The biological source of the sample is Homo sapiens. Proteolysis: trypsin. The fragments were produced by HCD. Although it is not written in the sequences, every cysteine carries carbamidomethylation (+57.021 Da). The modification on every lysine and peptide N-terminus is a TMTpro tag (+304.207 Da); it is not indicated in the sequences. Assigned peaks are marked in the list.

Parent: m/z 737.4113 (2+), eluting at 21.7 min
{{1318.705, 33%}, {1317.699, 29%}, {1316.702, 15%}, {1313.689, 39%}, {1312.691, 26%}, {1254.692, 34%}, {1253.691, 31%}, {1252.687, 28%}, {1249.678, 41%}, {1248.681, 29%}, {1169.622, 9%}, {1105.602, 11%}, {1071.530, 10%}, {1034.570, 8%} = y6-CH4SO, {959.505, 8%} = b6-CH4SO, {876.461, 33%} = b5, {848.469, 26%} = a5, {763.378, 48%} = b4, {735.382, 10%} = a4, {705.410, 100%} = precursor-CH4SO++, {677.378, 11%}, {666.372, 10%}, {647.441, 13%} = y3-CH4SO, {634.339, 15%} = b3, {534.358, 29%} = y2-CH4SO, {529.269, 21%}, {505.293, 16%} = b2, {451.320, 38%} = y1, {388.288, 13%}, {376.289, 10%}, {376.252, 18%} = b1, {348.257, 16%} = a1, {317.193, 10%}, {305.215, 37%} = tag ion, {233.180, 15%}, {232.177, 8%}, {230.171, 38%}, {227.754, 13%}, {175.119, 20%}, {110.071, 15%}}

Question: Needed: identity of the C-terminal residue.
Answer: Lysine, K.

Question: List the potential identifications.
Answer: AEEEIM[Oxidation]K
Match probability: 0.99

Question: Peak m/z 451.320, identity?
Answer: m/z 451.320: y1, the last residue (K), charge 1+.

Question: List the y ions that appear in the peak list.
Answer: y1.